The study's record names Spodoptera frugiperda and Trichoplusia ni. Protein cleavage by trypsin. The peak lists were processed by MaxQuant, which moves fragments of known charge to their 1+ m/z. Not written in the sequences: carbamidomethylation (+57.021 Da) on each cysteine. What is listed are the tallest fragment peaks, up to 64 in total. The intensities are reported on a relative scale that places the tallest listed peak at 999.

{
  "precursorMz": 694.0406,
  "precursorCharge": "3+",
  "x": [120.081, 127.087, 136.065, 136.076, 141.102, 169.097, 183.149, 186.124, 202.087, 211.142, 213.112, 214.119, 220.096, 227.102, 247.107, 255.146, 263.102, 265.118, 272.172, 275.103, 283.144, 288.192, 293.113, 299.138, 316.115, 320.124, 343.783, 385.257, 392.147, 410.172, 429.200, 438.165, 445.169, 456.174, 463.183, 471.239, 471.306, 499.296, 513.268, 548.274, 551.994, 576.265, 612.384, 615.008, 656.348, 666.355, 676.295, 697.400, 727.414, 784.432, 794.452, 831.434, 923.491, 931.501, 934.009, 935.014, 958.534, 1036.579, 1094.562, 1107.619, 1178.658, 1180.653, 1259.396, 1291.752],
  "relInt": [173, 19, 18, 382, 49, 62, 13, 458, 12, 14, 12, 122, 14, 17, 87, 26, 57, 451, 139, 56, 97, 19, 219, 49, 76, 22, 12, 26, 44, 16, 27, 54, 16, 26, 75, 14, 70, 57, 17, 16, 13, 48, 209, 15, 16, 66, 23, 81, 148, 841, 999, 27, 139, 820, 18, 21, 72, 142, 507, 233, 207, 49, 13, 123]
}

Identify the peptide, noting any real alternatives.
NVFDEAILAALEPPEPARK
Certainty: 99%

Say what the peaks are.
794.452 is y7+; 186.124 is a2+; 1107.619 is y10+; 1178.658 is y11+; 120.081 is imm(F); 1036.579 is y9+; 923.491 is y8+; 1291.752 is y12+; 214.119 is b2+; 697.400 is y6+; 316.115 is int. DEA; 463.183 is int. FDEA; 471.306 is y4+; 392.147 is int. FDE; 429.200 is int. DEAI; 676.295 is b6+; 934.009 is y17++

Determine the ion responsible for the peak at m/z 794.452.
m/z 794.452 represents y7+, namely the last 7 residues (PPEPARK), charge 1+.

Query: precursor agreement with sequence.
That is an error of 0.0 ppm, since the calculated m/z is 694.0406.

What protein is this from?
Cdc42 homolog (LOC118267256, A0A2H1WKE4, Spodoptera frugiperda), residues 167 to 185; number of other genes with the same peptide: 1.

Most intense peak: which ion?
The ion y7+ gives the peak at m/z 794.452; it corresponds to the last 7 residues (PPEPARK), charge 1+.